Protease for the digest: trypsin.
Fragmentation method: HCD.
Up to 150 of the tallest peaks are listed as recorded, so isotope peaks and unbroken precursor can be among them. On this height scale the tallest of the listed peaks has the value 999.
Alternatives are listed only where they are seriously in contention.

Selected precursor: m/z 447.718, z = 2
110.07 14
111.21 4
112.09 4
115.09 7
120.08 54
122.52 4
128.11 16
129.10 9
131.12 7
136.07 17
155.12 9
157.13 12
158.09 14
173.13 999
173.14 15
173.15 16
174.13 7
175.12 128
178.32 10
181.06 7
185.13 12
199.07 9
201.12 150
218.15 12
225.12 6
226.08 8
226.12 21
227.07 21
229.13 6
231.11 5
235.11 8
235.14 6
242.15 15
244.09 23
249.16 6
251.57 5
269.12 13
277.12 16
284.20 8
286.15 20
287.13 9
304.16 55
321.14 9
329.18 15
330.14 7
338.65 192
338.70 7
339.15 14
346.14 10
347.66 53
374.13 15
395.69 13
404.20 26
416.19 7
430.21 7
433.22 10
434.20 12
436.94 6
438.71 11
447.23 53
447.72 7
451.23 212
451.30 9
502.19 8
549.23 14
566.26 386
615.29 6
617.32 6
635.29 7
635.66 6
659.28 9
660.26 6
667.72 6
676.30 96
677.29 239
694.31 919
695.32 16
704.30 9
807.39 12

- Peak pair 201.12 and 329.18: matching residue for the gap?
  Spacing 128.06 -> glutamine (Q), residue mass 128.06.

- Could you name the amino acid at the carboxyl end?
  Arginine, R.

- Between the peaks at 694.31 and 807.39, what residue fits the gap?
  It works out to 113.08, which fits leucine or isoleucine (L/I) (residue mass 113.08).

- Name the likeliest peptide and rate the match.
  SLQDFER
How sure: 0.99
Other candidates: -

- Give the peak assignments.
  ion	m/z
y1	175.12
y2	304.16
y3	451.23
y4	566.26
y5	694.31
y5²⁺	347.66
y6	807.39
y6²⁺	404.20
b2	201.12
b3	329.18
y1-NH3	158.09
y2-H2O	286.15
y2-NH3	287.13
y3-H2O	433.22
y3-NH3	434.20
y4-NH3	549.23
y5-H2O	676.30
y5-NH3	677.29
y5-H2O²⁺	338.65
y5-NH3²⁺	339.15
y6-NH3²⁺	395.69
a2	173.13
p-H2O²⁺	438.71
int(LQ)	242.15
int(QD)	244.09
int(FE)	277.12
imm R-NH3	112.09
imm F	120.08
a2 M+1	174.13
y5 M+1	695.32

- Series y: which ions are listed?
  y1, y2, y3, y4, y5 and y6.

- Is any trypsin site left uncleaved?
  No site was missed.

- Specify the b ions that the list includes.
  b2 and b3.

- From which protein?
  BY PROTMAP: gi|647401714|emb|CDR48069.1| RHTO0S16e00606g1_1 [Rhodosporidium toruloides] (FGENESH: predicted gene_9.131, A0A0K3CGU6, Rhodotorula toruloides), residues 297 to 303 (not unique: other genes encoding it, 3).